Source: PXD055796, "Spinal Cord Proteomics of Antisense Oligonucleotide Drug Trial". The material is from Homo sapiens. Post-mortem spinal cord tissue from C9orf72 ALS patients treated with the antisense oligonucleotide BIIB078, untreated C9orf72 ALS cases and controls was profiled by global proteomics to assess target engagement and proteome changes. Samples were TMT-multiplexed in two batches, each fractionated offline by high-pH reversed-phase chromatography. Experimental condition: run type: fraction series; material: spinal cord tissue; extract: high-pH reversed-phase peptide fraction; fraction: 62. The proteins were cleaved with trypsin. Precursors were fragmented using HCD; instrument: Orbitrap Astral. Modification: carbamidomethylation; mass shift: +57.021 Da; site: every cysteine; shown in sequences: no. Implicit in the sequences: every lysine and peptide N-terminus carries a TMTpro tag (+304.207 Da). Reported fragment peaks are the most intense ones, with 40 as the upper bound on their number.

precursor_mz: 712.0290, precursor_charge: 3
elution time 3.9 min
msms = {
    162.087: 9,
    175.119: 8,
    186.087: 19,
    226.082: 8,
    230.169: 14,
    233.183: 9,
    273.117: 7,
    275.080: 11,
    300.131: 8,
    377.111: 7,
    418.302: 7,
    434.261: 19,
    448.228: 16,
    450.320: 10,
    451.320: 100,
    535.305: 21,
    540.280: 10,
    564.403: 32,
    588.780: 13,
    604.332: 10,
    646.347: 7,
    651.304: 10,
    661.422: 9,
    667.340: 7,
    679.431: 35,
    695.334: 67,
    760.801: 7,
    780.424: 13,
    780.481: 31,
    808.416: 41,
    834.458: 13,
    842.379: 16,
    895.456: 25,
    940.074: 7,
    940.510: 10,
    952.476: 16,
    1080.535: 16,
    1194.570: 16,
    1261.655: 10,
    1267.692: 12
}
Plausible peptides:
1. ETCLSGQNCTDIK	0.99
Monoisotopic mass: 2133.0691 Da | Precursor error: -1.9 ppm | Matched intensity: 71% | From protein: Rho GTPase-activating protein 5 (ARHGAP5, Q13017) | Measured neutral mass: 2133.065 Da | Order taken from the database: none
Peak annotations: 451.320 -> y1 | 564.403 -> y2 | 679.431 -> y3 | 780.481 -> y4 | 940.510 -> y5 | 434.261 -> b1 | 535.305 -> b2 | 695.334 -> b3 | 808.416 -> b4 | 895.456 -> b5 | 952.476 -> b6 | 1080.535 -> b7 | 1194.570 -> b8 | 661.422 -> y3-H2O | 667.340 -> a3 | 780.424 -> a4 | 186.087 -> internal-GQ | 275.080 -> internal-NC | 300.131 -> internal-GQN | 377.111 -> internal-CTD